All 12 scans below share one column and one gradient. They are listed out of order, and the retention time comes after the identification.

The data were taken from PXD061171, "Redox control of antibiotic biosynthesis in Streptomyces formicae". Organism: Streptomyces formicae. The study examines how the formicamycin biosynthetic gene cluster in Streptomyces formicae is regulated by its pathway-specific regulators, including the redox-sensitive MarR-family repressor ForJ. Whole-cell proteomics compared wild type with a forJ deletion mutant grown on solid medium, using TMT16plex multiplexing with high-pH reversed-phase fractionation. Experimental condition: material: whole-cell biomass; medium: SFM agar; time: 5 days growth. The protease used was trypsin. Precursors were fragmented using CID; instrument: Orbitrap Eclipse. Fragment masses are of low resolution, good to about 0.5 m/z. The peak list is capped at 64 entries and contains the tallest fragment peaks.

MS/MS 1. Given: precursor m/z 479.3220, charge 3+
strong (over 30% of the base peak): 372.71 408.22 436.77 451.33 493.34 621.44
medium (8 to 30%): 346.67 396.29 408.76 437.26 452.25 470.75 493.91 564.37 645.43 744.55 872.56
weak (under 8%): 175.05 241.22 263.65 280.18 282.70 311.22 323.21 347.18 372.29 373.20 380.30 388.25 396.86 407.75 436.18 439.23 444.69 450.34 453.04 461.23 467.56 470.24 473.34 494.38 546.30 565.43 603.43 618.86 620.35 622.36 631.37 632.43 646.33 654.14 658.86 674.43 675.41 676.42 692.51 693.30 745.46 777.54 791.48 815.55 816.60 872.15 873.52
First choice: [+304.2071]-QLVVAGIK[+304.2071], 99%
Peak assignments: {"451.33": "y1", "436.77": "b6^2", "408.22": "b5^2", "493.34": "b7^2", "621.44": "y3", "372.71": "b4^2", "872.56": "b6", "564.37": "y2", "452.25": "y1 13C", "744.55": "b4", "346.67": "y4^2", "645.43": "b3", "396.29": "y5^2", "873.52": "b6 13C", "622.36": "y3 13C", "282.70": "y2^2", "311.22": "y3^2", "692.51": "y4", "815.55": "b5", "565.43": "y2 13C", "603.43": "y3-H2O", "646.33": "b3 13C", "745.46": "b4 13C", "816.60": "b5 13C"}
Retention time: 69.4 min

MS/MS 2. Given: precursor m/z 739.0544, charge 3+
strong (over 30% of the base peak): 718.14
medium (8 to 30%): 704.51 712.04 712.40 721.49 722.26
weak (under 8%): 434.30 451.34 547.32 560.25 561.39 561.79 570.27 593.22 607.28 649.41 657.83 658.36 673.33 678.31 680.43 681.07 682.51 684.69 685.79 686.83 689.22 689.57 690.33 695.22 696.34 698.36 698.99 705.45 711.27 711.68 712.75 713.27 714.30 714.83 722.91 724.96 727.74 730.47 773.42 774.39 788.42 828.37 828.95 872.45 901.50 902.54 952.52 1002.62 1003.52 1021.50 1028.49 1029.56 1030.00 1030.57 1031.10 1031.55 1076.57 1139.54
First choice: [+304.2071]-EIPEVGM[+15.9949]HTLVEQWAR, 99%
Peak assignments: {"773.42": "b4", "901.50": "y7", "1002.62": "y8", "788.42": "y6", "657.83": "b9^2", "774.39": "b4 13C", "1076.57": "b7", "560.25": "y4", "547.32": "b2", "434.30": "b1", "1139.54": "y9", "607.28": "b8^2", "570.27": "y9^2", "872.45": "b5"}
Retention time: 74.8 min

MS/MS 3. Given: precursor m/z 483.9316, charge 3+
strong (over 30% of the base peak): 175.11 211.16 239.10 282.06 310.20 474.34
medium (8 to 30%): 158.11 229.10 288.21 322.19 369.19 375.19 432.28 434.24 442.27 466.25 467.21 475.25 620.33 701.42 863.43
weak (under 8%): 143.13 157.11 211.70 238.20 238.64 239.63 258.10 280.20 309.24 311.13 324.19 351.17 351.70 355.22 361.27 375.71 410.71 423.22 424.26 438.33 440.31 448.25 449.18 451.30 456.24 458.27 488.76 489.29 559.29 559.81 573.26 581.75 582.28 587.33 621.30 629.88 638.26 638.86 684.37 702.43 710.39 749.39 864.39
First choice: [+304.2071]-EWENIWLR, 99%
Peak assignments: {"175.11": "y1", "474.34": "y3", "158.11": "y1-NH3", "475.25": "y3 13C", "863.43": "b4", "432.28": "b4^2", "288.21": "y2", "375.19": "b3^2", "620.33": "b2", "701.42": "y5", "434.24": "b1", "749.39": "b3", "587.33": "y4", "488.76": "b5^2", "351.17": "y5^2", "864.39": "b4 13C", "684.37": "y5-NH3", "702.43": "y5 13C", "456.24": "y3-H2O", "621.30": "b2 13C", "157.11": "y1-H2O"}
Retention time: 89.7 min

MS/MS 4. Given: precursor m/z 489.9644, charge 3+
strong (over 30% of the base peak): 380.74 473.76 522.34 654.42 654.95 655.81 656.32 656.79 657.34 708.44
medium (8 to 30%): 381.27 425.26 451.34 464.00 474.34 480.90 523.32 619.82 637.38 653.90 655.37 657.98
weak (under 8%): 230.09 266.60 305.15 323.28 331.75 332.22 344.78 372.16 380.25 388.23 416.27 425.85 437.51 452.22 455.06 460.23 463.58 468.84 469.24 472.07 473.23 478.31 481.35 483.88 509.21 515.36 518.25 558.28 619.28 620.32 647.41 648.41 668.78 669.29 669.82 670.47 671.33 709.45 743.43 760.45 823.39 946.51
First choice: [+304.2071]-ARLDADAK[+304.2071], 99%
Peak assignments: {"473.76": "b6^2", "380.74": "b4^2", "522.34": "y2", "708.44": "y4", "451.34": "y1", "637.38": "y3", "523.32": "y2 13C", "709.45": "y4 13C", "416.27": "b5^2", "946.51": "b6", "515.36": "b2-NH3", "452.22": "y1 13C", "468.84": "y6^2", "823.39": "y5", "760.45": "b4"}
Retention time: 46.0 min

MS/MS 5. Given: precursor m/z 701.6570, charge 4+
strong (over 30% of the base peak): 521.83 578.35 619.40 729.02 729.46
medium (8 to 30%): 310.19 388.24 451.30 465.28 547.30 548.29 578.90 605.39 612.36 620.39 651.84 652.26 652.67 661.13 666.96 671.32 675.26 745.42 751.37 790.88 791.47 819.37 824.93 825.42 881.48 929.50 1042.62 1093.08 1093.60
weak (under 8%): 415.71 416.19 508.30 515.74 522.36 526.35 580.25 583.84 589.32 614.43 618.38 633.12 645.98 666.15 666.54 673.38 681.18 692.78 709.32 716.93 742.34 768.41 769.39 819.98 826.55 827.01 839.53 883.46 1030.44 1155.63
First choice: [+304.2071]-AEPEVVIIFDYGDK[+304.2071]PAK[+304.2071], 99%
Peak assignments: {"619.40": "y3", "578.35": "b8^2", "521.83": "b7^2", "451.30": "y1", "790.88": "b11^2", "620.39": "y3 13C", "651.84": "b9^2", "612.36": "y6^2", "310.19": "y3^2", "824.93": "y9^2", "751.37": "y8^2", "1042.62": "b7", "929.50": "b6", "819.37": "b12^2", "881.48": "y10^2", "583.84": "y5^2", "522.36": "y2", "526.35": "y4^2", "709.32": "b10^2", "1155.63": "b8"}
Retention time: 88.9 min

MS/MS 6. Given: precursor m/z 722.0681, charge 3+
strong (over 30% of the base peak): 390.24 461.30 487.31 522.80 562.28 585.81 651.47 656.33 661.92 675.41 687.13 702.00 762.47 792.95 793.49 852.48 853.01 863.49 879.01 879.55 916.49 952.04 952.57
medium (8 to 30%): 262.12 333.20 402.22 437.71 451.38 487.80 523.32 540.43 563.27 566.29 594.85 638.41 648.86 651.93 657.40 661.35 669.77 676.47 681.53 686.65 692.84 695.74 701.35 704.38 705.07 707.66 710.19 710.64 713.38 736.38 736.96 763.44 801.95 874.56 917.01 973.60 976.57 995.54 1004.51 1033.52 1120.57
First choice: [+304.2071]-ADQLAAVASGLTSLTAGASR, 99%
Peak assignments: {"879.01": "b16-H2O^2", "702.00": "b12^2", "792.95": "b14-H2O^2", "390.24": "y4", "952.04": "b18^2", "651.47": "b11^2", "562.28": "y6", "585.81": "b10-H2O^2", "852.48": "b15^2", "461.30": "y5", "916.49": "b17^2", "762.47": "y8", "863.49": "y9", "675.41": "y7", "973.60": "b7", "1033.52": "y11", "333.20": "y3", "874.56": "b6", "976.57": "y10", "262.12": "y2", "676.47": "y7 13C", "594.85": "b10^2", "995.54": "b19^2", "801.95": "b14^2", "563.27": "y6 13C", "1120.57": "y12", "681.53": "y15^2", "763.44": "y8 13C"}
Retention time: 93.8 min

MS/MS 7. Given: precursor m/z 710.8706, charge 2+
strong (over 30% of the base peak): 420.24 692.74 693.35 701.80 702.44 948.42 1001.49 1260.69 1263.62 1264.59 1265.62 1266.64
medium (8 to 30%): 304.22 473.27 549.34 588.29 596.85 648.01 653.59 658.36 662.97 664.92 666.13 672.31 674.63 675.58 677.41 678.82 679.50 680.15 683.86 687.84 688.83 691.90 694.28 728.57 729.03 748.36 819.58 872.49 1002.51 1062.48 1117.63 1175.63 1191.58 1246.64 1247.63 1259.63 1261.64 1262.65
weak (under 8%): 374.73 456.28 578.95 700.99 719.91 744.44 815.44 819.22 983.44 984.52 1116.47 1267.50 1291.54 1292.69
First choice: [+304.2071]-DEGAAAENLAR, 99%
Peak assignments: {"1001.49": "y10", "420.24": "b1", "701.80": "precursor-H2O^2", "948.42": "b7", "473.27": "y4", "1246.64": "b10", "872.49": "y9", "1002.51": "y10 13C", "549.34": "b2", "588.29": "b3-H2O", "748.36": "b5", "677.41": "b4", "1175.63": "b9", "1062.48": "b8", "1247.63": "b10 13C", "744.44": "y7", "984.52": "y10-NH3", "983.44": "y10-H2O", "456.28": "y4-NH3", "815.44": "y8"}
Retention time: 46.7 min

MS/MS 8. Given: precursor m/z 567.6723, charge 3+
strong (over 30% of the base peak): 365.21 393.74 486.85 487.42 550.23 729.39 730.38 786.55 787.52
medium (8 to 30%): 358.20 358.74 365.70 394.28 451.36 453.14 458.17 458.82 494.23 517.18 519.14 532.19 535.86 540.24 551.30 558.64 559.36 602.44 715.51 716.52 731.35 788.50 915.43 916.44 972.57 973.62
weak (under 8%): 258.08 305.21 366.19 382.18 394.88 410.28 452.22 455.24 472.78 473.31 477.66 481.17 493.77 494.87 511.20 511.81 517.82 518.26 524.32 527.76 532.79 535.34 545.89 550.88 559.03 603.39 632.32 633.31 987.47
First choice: [+304.2071]-ALLIAWPLEQSR, 99%
Peak assignments: {"729.39": "y6", "786.55": "b5", "365.21": "y6^2", "550.23": "y9^2", "486.85": "b6^2", "393.74": "b5^2", "519.14": "y4", "972.57": "b6", "458.17": "y7^2", "715.51": "b4", "602.44": "b3", "915.43": "y7", "494.23": "y8^2", "632.32": "y5", "603.39": "b3 13C", "535.34": "b7^2"}
Retention time: 98.9 min

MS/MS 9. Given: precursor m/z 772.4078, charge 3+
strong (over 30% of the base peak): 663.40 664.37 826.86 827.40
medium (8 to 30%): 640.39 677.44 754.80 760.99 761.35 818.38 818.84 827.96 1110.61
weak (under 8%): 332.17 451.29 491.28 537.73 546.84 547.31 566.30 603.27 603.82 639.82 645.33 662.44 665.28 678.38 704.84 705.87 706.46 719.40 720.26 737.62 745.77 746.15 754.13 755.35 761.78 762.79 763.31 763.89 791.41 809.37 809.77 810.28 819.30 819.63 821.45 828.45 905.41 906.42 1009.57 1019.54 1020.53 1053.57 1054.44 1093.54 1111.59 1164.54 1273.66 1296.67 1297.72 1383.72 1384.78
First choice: [+304.2071]-TASIGSSTTWNNQPDK[+304.2071], 99%
Peak assignments: {"663.40": "y3", "827.40": "b13^2", "664.37": "y3 13C", "818.38": "b13-H2O^2 or b13-NH3^2", "677.44": "b4", "1110.61": "b9", "1296.67": "b10", "451.29": "y1", "1111.59": "b9 13C", "1009.57": "b8", "1019.54": "y6", "678.38": "b4 13C", "905.41": "y5", "821.45": "b6", "566.30": "y2"}
Retention time: 58.7 min

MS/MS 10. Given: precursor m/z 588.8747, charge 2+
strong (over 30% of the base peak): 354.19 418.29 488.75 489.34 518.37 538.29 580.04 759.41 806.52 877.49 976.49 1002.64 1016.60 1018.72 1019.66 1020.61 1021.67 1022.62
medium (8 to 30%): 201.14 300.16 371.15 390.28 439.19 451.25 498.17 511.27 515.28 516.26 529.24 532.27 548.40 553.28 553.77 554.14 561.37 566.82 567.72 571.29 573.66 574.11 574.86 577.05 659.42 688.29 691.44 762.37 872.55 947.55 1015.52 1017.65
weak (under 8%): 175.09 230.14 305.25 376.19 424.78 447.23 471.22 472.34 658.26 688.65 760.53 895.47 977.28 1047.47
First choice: [+304.2071]-LAVAFPVR, 99%
Peak assignments: {"806.52": "b5", "580.04": "precursor-H2O^2", "759.41": "y7", "518.37": "y4", "489.34": "b2", "418.29": "b1", "1002.64": "b7", "354.19": "y3-NH3", "659.42": "b4", "688.29": "y6", "371.15": "y3", "390.28": "a1", "175.09": "y1", "760.53": "y7 13C", "471.22": "b2-H2O"}
Retention time: 78.3 min

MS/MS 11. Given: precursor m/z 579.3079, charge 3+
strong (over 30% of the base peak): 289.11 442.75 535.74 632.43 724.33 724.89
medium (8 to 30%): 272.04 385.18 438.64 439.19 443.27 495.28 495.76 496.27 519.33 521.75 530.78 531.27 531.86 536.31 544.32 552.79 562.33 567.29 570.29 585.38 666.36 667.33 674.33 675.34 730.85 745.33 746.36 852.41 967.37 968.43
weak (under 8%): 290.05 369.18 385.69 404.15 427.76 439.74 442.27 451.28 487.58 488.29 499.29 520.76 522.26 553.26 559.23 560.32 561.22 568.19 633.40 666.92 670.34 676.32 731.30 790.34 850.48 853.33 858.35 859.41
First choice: [+304.2071]-TLIHDWVYDNR, 99%
Peak assignments: {"724.33": "b9^2", "442.75": "b5^2", "289.11": "y2", "535.74": "b6^2", "632.43": "b3", "967.37": "y7", "567.29": "y4", "852.41": "y6", "552.79": "y8^2", "666.36": "y5", "385.18": "b4^2", "585.38": "b7^2", "968.43": "y7 13C", "519.33": "b2", "633.40": "b3 13C", "853.33": "y6 13C", "568.19": "y4 13C", "666.92": "b8^2", "404.15": "y3"}
Retention time: 73.2 min

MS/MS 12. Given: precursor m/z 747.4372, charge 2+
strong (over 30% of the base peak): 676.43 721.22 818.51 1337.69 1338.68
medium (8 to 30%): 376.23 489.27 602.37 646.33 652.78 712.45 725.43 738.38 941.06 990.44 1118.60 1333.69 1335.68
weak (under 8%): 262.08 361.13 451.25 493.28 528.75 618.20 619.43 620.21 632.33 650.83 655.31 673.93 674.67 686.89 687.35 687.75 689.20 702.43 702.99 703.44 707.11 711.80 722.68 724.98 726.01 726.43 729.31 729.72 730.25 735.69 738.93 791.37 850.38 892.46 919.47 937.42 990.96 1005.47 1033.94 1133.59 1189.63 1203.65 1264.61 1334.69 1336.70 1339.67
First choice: [+304.2071]-ALLTDTLTWR, 99%
Peak assignments: {"676.43": "y5", "818.51": "b5", "1118.60": "y9", "489.27": "b2", "376.23": "b1", "602.37": "b3", "738.38": "precursor-H2O^2", "1005.47": "y8", "361.13": "y2", "892.46": "y7", "703.44": "b4", "1133.59": "b8", "919.47": "b6", "791.37": "y6"}
Retention time: 88.8 min